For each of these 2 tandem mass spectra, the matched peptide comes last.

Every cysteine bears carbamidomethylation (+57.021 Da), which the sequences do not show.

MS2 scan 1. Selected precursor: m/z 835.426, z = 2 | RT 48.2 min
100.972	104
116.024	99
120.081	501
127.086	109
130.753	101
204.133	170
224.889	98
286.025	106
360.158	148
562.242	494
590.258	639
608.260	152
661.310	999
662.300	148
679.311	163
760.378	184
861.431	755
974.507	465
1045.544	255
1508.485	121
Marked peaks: y2 (204.133), y6 (562.242), y7 (661.310), y8 (760.378), y9 (861.431), y10 (974.507), y11 (1045.544), immonium F (120.081)
Possible identities: {"QFTFTALTVVGDGEGK": "90%"}
Bond coverage: 7 of 15; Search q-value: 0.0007

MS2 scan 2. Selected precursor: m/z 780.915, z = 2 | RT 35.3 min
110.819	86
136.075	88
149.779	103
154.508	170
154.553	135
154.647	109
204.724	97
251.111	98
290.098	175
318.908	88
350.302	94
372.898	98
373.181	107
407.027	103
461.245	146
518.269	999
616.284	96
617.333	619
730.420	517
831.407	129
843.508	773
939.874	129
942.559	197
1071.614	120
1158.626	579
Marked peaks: y4 (461.245), y5 (518.269), y6 (617.333), y7 (730.420), y8 (843.508), y9 (942.559), y10 (1071.614), y11 (1158.626), b3 (290.098), b8 (831.407)
Possible identities: {"SSDISEVILVGGQTR": "99%"}
Bond coverage: 9 of 14; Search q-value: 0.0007

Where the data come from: Protease for the digest: trypsin. Fragmentation: HCD; instrument: Q Exactive.